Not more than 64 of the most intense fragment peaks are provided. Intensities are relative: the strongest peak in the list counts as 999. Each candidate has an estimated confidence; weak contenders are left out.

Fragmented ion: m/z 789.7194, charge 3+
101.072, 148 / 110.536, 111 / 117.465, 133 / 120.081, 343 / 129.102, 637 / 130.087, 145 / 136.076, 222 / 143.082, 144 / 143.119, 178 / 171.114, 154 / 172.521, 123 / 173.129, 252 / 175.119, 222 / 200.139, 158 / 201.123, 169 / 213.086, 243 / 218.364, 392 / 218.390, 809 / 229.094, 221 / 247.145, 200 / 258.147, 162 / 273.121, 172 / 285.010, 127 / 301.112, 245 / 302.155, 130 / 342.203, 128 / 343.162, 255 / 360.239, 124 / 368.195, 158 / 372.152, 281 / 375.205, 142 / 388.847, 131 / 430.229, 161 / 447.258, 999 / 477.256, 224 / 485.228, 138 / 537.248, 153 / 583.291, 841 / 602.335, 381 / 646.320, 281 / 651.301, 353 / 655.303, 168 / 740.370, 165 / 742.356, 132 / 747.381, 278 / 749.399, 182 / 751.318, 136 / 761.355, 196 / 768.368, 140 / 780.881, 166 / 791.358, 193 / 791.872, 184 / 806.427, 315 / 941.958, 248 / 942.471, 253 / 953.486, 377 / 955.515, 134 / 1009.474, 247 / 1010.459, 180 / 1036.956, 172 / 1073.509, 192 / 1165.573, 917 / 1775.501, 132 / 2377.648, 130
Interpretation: IGGDAATTVNNSTPDFGFGGQK(+57.02)R
Conf.: 0.40
Neutral mass: 2366.136 Da
Fragment annotation: 101.072: Q immonium, 120.081: F immonium, 143.119: a2, 171.114: b2, 175.119: y1, 200.139: a3, 301.112: GGDA internal, 343.162: b4, 360.239: y2, 375.205: y6^2+, 477.256: y8^2+, 485.228: b6, 583.291: y10^2+, 602.335: y5, 749.399: y6, 806.427: y7, 941.958: y17^2+, 953.486: y8, 1165.573: y10

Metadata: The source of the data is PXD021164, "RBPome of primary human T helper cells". Sample: Homo sapiens. The sample: material: CD4+ T helper cells (TH0 culture); treatment: UV crosslinking; extract: oligo-dT RNA interactome capture eluate, RNase treated. Protein digestion was performed with trypsin. MS instrument: Q Exactive HF | fragmentation: HCD.